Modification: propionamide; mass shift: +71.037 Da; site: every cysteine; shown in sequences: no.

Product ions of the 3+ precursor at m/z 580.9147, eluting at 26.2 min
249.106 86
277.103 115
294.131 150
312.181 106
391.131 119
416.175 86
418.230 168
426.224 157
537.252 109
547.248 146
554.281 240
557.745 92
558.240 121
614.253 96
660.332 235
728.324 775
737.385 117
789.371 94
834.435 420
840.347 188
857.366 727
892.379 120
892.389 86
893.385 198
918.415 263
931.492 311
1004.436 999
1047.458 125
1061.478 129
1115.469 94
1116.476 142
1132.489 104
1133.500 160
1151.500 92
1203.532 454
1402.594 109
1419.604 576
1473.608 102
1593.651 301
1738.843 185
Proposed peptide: FCSEAQFECQNHR
Match confidence: 99%
Formula: C72H105N23O24S2; Monoisotopic mass: 1739.7144 Da; Explained intensity: 59%; Backbone bonds with an ion: 10 of 12; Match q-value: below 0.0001; Protein match: Prolow-density lipoprotein receptor-related protein 1 (LRP1, Q07954); Location: 2733-2745; Protein's organism: Homo sapiens; Precursor neutral mass: 1739.722 Da; Stretches of unproven order: S3-E4, H12-R13
Fragment annotation: 312.181 y2 | 391.131 internal-CSE | 416.175 internal-SEAQ | 426.224 y3 | 537.252 y4-17 | 554.281 y4 | 557.745 y8-18^2 | 558.240 y8-17^2 | 728.324 y5 | 840.347 y6-17 | 857.366 y6 | 1004.436 y7 | 1115.469 y8-17 | 1132.489 y8 | 1203.532 y9 | 1419.604 y11 | 1593.651 y12
Looks chimeric with: IEEELGDEAR (2+), giving 547.248 y5 | 660.332 y6 | 789.371 y7 | 918.415 y8 | 1047.458 y9

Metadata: The sample originates from Homo sapiens. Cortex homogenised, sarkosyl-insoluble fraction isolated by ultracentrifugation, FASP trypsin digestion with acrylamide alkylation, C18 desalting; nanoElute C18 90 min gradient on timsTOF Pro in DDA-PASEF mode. Sample conditions: material: cerebral cortex; clinical group: chronic traumatic encephalopathy; extract: sarkosyl-insoluble fraction. Digest: trypsin. Acquired on timsTOF Pro.